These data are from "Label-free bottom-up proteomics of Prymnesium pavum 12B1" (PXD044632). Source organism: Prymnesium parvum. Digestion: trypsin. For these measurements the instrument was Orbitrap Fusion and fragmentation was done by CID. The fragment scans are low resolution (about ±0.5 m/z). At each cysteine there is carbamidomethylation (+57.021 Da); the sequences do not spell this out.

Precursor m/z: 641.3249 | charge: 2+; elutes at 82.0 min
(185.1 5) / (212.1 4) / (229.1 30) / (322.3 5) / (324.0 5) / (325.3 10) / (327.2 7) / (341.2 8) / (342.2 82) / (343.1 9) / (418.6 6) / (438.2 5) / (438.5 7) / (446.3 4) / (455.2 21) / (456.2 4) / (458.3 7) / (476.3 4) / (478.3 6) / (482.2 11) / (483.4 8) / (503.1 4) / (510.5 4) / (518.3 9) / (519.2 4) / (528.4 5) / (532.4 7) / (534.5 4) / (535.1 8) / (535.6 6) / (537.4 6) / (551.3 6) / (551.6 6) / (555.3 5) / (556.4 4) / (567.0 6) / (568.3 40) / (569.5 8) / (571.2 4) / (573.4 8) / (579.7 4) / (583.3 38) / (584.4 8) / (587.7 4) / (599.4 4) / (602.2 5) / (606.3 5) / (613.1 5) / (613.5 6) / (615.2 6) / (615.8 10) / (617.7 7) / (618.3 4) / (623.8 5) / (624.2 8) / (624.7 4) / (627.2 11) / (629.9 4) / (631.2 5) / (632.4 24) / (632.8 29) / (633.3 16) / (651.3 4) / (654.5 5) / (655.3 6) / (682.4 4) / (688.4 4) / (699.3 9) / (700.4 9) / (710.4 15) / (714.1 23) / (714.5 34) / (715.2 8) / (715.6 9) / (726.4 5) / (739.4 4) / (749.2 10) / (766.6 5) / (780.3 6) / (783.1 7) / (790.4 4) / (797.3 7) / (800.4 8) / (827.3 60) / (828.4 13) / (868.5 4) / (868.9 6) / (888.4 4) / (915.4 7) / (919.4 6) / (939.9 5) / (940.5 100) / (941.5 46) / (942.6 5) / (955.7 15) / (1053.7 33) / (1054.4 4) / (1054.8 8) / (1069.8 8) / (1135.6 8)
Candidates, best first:
* NNILLMTDGYK	fairly high, 95%
Modifications: none
Calculated monoisotopic mass: 1280.6435 Da
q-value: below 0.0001
Precursor neutral mass: 1280.635 Da
Order not fixed by the main ion series: G9-Y10
Fragment matches: 482.2 y4, 583.3 y5, 714.5 y6, 827.3 y7, 940.5 y8, 1053.7 y9, 229.1 b2, 342.2 b3, 455.2 b4, 568.3 b5, 699.3 b6, 800.4 b7, 915.4 b8, 1135.6 b10, 518.3 y9-H2O(2+), 212.1 b2-NH3, 325.3 b3-NH3, 438.2 b4-NH3, 551.3 b5-NH3, 682.4 b6-NH3, 632.4 p-H2O(2+), 456.2 b4 isotope, 569.5 b5 isotope, 828.4 y7 isotope, 941.5 y8 isotope